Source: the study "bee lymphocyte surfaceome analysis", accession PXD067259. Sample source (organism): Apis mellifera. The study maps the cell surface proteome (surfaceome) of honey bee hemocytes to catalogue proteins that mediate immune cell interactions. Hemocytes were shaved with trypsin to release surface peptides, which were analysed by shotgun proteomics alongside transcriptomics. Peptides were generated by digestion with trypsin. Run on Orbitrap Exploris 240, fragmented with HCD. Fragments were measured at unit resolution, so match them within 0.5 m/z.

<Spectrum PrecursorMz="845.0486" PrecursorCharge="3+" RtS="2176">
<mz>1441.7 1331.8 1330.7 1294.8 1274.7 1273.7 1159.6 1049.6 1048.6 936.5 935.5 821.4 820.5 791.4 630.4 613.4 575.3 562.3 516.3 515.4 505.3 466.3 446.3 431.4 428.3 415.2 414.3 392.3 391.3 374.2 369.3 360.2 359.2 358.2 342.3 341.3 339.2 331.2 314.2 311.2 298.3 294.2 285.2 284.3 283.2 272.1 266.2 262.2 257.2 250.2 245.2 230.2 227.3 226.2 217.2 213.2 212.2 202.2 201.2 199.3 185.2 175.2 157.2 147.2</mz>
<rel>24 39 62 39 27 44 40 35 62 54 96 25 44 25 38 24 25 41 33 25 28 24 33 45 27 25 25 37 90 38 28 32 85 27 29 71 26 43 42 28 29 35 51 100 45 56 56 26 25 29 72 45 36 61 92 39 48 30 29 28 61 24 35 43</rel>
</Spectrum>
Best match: VGDPFNSETQQGPQIDEEMFHK
ID confidence: confident, 99%
PTMs: none
Bond coverage: 14 of 21
Protein: Retinal dehydrogenase 1 (LOC408559, A0A7M7TEV4)
Organism: Apis mellifera
Neutral mass: 2532.124 Da
Residues whose order the peaks leave open: V1-G2, S7-Q11, P13-Q14
Matched peaks:
147.2: y1
157.2: b2
266.2: y2-18
272.1: b3
284.3: y2
369.3: b4
414.3: y3-17
431.4: y3
516.3: b5
562.3: y4
613.4: b6-17
630.4: b6
820.5: y6
821.4: y6 M+1
935.5: y7
936.5: y7 M+1
1048.6: y8
1049.6: y8 M+1
1273.7: y10
1274.7: y10 M+1
1330.7: y11
1331.8: y11 M+1
1441.7: y12-17